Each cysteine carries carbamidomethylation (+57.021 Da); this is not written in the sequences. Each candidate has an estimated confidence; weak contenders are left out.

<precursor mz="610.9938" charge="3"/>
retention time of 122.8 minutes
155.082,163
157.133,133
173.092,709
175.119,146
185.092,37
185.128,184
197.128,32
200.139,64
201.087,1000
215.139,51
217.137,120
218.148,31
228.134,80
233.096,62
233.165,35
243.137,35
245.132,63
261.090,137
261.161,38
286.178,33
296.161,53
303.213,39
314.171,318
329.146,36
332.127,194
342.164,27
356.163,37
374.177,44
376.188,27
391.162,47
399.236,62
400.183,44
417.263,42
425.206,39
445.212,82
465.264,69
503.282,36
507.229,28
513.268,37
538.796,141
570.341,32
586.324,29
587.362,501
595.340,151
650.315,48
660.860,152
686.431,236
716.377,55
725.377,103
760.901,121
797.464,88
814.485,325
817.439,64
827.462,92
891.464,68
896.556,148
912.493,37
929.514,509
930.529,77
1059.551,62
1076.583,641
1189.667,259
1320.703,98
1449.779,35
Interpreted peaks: 218.148 [y2]; 503.282 [y5]; 650.315 [y6]; 891.464 [y9]; 201.087 [b2]; 329.146 [b3]; 400.183 [b4]; 513.268 [b5]; 200.139 [y2-H2O]; 243.137 [y5-H2O²⁺]; 827.462 [y9-CH4SO]; 173.092 [a2]
Proposed peptide: AEQALNVTLGAIM(+15.99)DAVAK
ID confidence: 90%
PTMs: oxidation on M13
Calculated monoisotopic mass: 1829.9557 Da
Precursor mass error: +2.1 ppm
Bonds covered: 8 of 17
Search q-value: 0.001
Source protein: Histone-like DNA-binding protein (HU) (hup, Q1LHG6)
Precursor neutral mass: 1829.960 Da
Stretches of unproven order: A1-E2, N6-L9, G10-I12, D14-V16, A17-K18
Apparently also in the isolation window: AELAEMLFDQVGLNKR/3 at m/z 611.99, with 175.119 [y1]; 303.213 [y2]; 314.171 [b3]; 587.362 [y5]; 686.431 [y6]; 814.485 [y7]; 929.514 [y8]; 1076.583 [y9]; 1189.667 [y10]; 1320.703 [y11]

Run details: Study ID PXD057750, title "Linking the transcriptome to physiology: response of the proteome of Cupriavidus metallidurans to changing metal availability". The sample material stems from Cupriavidus metallidurans CH34. Cleavage enzyme: trypsin. Spectra were recorded on Orbitrap Exploris 480 using HCD fragmentation.